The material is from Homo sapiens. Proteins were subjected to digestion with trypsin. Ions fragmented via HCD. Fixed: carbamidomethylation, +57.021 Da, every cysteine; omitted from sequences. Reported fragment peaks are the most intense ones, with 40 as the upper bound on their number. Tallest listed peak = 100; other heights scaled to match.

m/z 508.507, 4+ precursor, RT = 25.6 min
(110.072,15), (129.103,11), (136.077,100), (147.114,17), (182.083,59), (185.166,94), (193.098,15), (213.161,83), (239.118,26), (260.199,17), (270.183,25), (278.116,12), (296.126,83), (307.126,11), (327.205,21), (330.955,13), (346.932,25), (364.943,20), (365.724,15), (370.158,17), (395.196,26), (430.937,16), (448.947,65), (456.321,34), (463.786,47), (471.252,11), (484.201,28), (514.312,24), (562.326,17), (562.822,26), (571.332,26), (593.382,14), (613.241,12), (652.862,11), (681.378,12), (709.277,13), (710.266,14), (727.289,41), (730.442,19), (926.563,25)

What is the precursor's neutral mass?
Mass (neutral) 2029.999 Da, computed as (m/z − 1.00728) × 4.

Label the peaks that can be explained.
147.114 [y1 +K] | 260.199 [y2 +I] | 456.321 [y4 +PV] | 593.382 [y5 +H] | 730.442 [y6 +H] | 365.724 [y6^2+] | 926.563 [y8 +PV] | 463.786 [y8^2+] | 514.312 [y9^2+ +T] | 571.332 [y10^2+ +N] | 652.862 [y11^2+ +Y] | 681.378 [y12^2+ +G] | 239.118 [b2 +TH] | 370.158 [b3 +M] | 484.201 [b4 +N] | 613.241 [b5 +E] | 307.126 [b5^2+] | 727.289 [b7 +GG] | 129.103 [y1-H2O] | 562.326 [y10-H2O^2+] | 562.822 [y10-NH3^2+] | 709.277 [b7-H2O] | 710.266 [b7-NH3] | 185.166 [int VI-CO] | 213.161 [int VI] | 278.116 [int YN] | 471.252 [int PVHH] | 110.072 [imm(H)] | 136.077 [imm(Y)]

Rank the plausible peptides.
THMNEGGYNTPVHHPVIK
Confidence: 99%
Next best: n/a